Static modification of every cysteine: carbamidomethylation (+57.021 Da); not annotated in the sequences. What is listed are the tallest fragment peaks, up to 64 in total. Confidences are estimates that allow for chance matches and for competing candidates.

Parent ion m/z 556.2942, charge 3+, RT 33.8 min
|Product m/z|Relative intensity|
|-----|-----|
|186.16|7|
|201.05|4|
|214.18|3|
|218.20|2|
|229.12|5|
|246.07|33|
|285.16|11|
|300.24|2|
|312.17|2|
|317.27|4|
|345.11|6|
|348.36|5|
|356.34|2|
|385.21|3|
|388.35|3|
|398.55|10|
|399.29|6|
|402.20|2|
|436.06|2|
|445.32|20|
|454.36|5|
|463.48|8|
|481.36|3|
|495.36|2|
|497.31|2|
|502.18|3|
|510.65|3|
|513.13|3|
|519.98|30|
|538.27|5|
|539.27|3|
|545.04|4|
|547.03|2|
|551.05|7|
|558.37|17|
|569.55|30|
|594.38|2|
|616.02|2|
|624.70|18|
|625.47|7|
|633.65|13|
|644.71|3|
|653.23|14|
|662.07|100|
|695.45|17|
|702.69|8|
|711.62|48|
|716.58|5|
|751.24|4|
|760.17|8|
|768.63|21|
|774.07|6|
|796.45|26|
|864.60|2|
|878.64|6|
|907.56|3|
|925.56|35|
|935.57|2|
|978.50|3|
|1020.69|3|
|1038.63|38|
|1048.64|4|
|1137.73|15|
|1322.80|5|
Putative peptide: MNVGQVLETHLGAAAR
Assignment confidence: secure
Other possibilities: none
Modified residues: none; Formula: C70H119N23O22S; Calculated mass: 1665.8621 Da; Error: -0.8 ppm; Matched intensity: 79%; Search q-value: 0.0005; Precursor neutral mass: 1665.861 Da; Order taken from the database: N2-V3, A13-R16
Annotation: 218.20: a2; 246.07: b2 or y2; 300.24: y3-NH3; 345.11: b3; 348.36: y7 2+; 385.21: b4-NH3; 388.35: y4; 398.55: y8 2+; 402.20: b4; 445.32: y5; 463.48: y9 2+; 519.98: y10 2+; 558.37: y6; 569.55: y11 2+; 624.70: y12-H2O 2+ or y12-NH3 2+; 633.65: y12 2+; 653.23: y13-H2O 2+ or y13-NH3 2+; 662.07: y13 2+; 695.45: y7; 702.69: b14-H2O 2+ or y14-H2O 2+; 711.62: y14 2+ or b14 2+; 768.63: y15 2+; 796.45: y8; 907.56: y9-H2O; 925.56: y9; 1038.63: y10; 1137.73: y11; 1322.80: y13

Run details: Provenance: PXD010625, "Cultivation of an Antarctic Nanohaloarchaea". The sample: run type: fraction series; organism: Candidatus Nanohaloarchaeum antarcticus with Halorubrum lacusprofundi (enrichment co-culture); material: cells (whole cell protein extract); extract: SDS-PAGE gel slice, in-gel trypsin digest; fraction: gel slice 175-315 kDa. Digestion enzyme: trypsin. The spectra were recorded on Orbitrap Fusion Lumos. The fragment scans are low resolution (about ±0.5 m/z).